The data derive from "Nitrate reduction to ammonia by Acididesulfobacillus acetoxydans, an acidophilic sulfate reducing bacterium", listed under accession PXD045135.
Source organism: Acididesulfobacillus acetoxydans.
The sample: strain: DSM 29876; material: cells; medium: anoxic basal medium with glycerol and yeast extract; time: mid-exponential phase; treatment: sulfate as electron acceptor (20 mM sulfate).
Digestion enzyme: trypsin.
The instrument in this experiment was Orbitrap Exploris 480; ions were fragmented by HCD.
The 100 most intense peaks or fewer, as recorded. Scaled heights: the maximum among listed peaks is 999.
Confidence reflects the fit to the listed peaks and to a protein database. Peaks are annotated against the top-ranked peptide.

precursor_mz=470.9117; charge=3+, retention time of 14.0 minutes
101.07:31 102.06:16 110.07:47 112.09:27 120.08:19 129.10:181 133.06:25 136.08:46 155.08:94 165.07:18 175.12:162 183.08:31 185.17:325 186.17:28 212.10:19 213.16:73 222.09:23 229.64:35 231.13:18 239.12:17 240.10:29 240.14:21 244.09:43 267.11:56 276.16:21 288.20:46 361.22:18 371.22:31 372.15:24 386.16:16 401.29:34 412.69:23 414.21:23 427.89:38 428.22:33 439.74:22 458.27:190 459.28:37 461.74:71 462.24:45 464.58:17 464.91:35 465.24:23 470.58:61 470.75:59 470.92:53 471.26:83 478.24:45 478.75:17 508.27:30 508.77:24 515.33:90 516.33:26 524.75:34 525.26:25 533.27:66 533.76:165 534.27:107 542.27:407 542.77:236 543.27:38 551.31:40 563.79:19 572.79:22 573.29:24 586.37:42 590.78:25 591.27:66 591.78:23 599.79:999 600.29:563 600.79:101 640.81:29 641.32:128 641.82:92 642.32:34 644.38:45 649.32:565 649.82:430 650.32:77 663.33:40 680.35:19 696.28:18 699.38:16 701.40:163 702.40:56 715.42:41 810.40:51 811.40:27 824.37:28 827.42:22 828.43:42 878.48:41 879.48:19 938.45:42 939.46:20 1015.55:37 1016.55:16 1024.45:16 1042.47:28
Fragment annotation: y1 (175.12), y4 (551.31), y4^2 (276.16), y5 (680.35), y6 (827.42), y6^2 (414.21), y7^2 (478.24), y8^2 (542.27), y9^2 (599.79), y10^2 (649.32), b2 (213.16), y3-NH3 (371.22), y5-NH3 (663.33), y6-NH3 (810.40), y7-NH3 (938.45), y8-H2O^2 (533.27), y8-NH3^2 (533.76), y9-H2O^2 (590.78), y9-NH3^2 (591.27), y10-NH3^2 (640.81), a2 (185.17), prec-H2O^3 (464.91), internal DQ (244.09), internal DQQ (372.15), imm. Q (101.07), imm. E (102.06), imm. R-NH3 (112.09), imm. F (120.08), imm. Y (136.08), a2 isotope (186.17), prec-H2O^3 isotope (465.24), y7^2 isotope (478.75), y8-NH3^2 isotope (534.27), y8^2 isotope (542.77), y8^2 2nd isotope (543.27), y9-NH3^2 isotope (591.78), y9^2 isotope (600.29), y9^2 2nd isotope (600.79), y10^2 isotope (649.82), y10^2 2nd isotope (650.32), y6-NH3 isotope (811.40), y7-NH3 isotope (939.46)
Peptide: IVDQQFEYGRR
Confidence: 99%
Lower-ranked matches: none
Modified residues: none | Molecular formula: C62H95N19O19 | Precursor error: +5.7 ppm | Matched intensity: 66% | Cleavages seen: 8 of 10 | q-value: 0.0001 | Protein: fructose-bisphosphate aldolase (DEACI_0562, A0A8S0WYF7) | Position in protein: 166-176 | Observed mass: 1409.713 Da | Residues whose order the peaks leave open: Y8-R10
Looks chimeric with: KHEHYEKPSVR, charge 3, m/z 470.58; its peaks: y3 (361.22), y4 (458.27), y5 (586.37), y6 (715.42), b6 (824.37), y7 (878.48)